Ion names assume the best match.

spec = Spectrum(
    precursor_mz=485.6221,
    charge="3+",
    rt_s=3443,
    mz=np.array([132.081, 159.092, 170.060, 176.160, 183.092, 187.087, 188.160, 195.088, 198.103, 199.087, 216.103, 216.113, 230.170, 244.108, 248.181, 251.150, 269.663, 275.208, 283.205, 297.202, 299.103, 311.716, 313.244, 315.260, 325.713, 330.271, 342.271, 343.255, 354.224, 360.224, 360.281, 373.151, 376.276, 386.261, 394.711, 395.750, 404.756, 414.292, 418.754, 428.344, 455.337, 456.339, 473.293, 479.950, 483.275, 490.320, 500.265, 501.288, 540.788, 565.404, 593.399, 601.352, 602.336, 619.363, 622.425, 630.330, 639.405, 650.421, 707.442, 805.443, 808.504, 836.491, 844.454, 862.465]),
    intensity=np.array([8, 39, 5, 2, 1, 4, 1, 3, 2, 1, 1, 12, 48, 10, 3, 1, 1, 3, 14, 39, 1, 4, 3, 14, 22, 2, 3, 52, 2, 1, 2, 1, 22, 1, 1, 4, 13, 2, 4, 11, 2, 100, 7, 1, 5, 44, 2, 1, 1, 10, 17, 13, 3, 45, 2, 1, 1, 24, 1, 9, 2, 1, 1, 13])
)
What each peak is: y1 +K[TMT6plex] = 376.28 | y2 +N = 490.32 | y3 +E = 619.36 | y4 +W = 805.44 | y5 +G = 862.47 | y6^2 +H = 500.27 | b1 +[TMT6plex]-L = 343.26 | b2 +L = 456.34 | b3 +H = 593.40 | b3^2 = 297.20 | b4 +G = 650.42 | b4^2 = 325.71 | b5 +W = 836.49 | b5^2 = 418.75 | b6^2 +E = 483.28 | y2-NH3 = 473.29 | y3-H2O = 601.35 | y3-NH3 = 602.34 | y4-NH3^2 = 394.71 | y5-H2O = 844.45 | a1 = 315.26 | a2 = 428.34 | a3 = 565.40 | a4 = 622.43 | a5 = 808.50 | p-NH3^3 = 479.95 | internal-HG = 195.09 | internal-GW-CO = 216.11 | internal-GW = 244.11 | internal-LH = 251.15 | internal-GWE = 373.15 | immonium W = 159.09 | intact tag = 230.17
Likeliest peptide: [TMT6plex]-LLHGWENK[TMT6plex]
ID confidence: firm
Close rivals: none close
Precursor error: -0.2 ppm
Cleavages seen: 7 of 7
Protein: Inosine triphosphate pyrophosphatase (CG8891, Q9VMW7)
Organism: Drosophila melanogaster
Stretches of unproven order: none

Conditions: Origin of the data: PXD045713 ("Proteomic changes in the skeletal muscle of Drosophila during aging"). The origin of the sample is Drosophila melanogaster. The peptides come from proteins digested with trypsin. Spectra were recorded on Orbitrap Fusion using HCD fragmentation.